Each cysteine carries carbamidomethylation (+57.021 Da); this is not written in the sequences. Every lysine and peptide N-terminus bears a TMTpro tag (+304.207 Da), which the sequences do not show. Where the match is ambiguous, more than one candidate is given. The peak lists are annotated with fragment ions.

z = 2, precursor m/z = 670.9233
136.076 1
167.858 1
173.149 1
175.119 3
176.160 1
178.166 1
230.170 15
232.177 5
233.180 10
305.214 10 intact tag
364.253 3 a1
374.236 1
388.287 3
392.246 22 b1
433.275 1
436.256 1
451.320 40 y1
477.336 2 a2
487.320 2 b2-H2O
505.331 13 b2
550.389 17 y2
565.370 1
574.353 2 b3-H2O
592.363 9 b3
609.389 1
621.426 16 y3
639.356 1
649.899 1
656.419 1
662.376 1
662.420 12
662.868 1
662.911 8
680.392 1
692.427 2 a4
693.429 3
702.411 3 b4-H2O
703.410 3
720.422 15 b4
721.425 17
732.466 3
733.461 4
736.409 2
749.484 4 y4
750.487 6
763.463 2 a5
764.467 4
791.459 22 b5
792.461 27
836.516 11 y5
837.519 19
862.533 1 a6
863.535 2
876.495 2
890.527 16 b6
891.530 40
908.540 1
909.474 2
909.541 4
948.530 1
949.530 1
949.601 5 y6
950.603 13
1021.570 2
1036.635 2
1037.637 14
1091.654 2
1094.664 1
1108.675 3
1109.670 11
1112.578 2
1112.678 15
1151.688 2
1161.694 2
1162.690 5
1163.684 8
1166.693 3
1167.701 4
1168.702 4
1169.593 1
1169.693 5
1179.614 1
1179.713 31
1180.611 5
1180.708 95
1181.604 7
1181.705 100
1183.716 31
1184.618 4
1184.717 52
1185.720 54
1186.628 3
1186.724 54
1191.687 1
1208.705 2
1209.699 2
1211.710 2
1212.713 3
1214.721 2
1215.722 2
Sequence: SLSQAVK 99%
Chemical formula: C47[13C]14H107N11[15N]4O17
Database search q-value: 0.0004
Observed mass: 1339.832 Da
Termini: one end was not made by the enzyme
Stretches of unproven order: none

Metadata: The sample was taken from Mus musculus. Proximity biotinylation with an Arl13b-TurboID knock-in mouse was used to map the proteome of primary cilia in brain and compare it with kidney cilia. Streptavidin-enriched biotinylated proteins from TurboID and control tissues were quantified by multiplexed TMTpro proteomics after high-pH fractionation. Experimental condition: extract: streptavidin-enriched biotinylated proteins; fraction: fraction 9. The peptides result from digestion with trypsin. Fragmented using HCD.